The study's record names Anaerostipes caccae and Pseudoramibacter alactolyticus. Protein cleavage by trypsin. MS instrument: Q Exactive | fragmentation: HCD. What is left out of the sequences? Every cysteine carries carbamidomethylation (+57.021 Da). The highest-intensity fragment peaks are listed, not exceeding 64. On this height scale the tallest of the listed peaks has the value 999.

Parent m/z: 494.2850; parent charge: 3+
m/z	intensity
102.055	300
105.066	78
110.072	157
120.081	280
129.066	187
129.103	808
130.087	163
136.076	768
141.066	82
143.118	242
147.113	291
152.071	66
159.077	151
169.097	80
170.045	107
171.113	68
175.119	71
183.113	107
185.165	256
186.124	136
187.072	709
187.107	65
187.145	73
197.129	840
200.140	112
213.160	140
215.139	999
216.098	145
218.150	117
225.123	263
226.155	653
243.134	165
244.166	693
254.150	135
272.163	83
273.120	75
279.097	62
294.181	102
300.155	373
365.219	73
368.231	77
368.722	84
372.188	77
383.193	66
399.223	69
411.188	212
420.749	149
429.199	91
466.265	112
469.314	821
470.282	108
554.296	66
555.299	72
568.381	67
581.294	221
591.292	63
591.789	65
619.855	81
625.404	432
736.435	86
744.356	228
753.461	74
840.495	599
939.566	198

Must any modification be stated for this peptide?
The answer is no.

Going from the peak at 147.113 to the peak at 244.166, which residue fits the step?
Observed 97.053, residue mass 97.053, matched to proline (P).

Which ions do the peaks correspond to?
147.113 y1 +K, 244.166 y2 +P, 469.314 y4 +PK, 568.381 y5 +V, 625.404 y6 +G, 753.461 y7 +Q, 840.495 y8 +S, 420.749 y8(2+), 939.566 y9 +V, 470.282 y9(2+), 619.855 y12(2+) +GEI, 243.134 b2 +EI, 300.155 b3 +G, 429.199 b4 +E, 129.103 y1-H2O, 130.087 y1-NH3, 226.155 y2-H2O, 736.435 y7-NH3, 368.722 y7-NH3(2+), 225.123 b2-H2O, 411.188 b4-H2O, 102.055 a1, 215.139 a2, 272.163 a3, 143.118 int. IG-CO, 159.077 int. GE-CO, 169.097 int. VS-H2O, 171.113 int. IG, 185.165 int. IV-CO, 187.072 int. GE, 187.107 int. VS, 197.129 int. VP, 213.160 int. IV, 216.098 int. SQ, 254.150 int. GVP, 273.120 int. SQG, 372.188 int. VSQG, 399.223 int. GEIV

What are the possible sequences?
EIGEIVSQGVPKPK (near certain, 99%)
Further peaks fit a co-eluting peptide: ELYDTFAK, 2+, precursor 493.75. Ions: 218.150 y2, 365.219 y3, 466.265 y4, 581.294 y5, 744.356 y6